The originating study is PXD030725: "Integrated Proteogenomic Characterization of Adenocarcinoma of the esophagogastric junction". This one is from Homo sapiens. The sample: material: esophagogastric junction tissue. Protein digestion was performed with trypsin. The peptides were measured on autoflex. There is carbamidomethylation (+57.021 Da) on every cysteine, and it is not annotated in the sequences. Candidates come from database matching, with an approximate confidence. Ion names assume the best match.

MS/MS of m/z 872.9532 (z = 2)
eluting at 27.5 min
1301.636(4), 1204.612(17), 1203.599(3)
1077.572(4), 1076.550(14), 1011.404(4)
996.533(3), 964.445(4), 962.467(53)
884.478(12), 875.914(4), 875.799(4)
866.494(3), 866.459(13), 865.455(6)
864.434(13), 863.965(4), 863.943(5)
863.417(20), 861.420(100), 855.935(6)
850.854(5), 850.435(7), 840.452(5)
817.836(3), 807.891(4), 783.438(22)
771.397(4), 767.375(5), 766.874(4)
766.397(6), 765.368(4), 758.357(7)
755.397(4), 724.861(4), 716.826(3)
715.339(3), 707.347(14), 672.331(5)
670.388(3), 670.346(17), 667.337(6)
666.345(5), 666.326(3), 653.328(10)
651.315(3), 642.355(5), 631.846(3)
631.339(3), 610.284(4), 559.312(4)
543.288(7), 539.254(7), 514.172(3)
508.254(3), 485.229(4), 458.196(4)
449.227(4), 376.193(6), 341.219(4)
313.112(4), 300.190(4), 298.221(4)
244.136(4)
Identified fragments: b3 at 300.19 | y3 at 376.19 | int SNQQ at 458.20 | y4 at 539.25 | y5 at 610.28 | a6 at 642.36 | b6-NH3 at 653.33 | y12++ at 666.35 | b6 at 670.35 | y6 at 707.35 | y14-NH3++ at 758.36 | b7-NH3 at 766.40 | y14++ at 766.87 | y14++ M+1 at 767.38 | b7 at 783.44 | y8 at 861.42 | p-H2O++ at 863.94 | p-NH3++ at 864.43 | b8-H2O at 866.46 | b8 at 884.48 | y9 at 962.47 | y11 at 1203.60
Candidate: VISNQQITPGPAYSNR, probability 99%
Protein: Cell adhesion molecule CEACAM8 (CEACAM8, P31997)
Protein positions: 83-98
Organism: Homo sapiens
Termini: one end was not made by the enzyme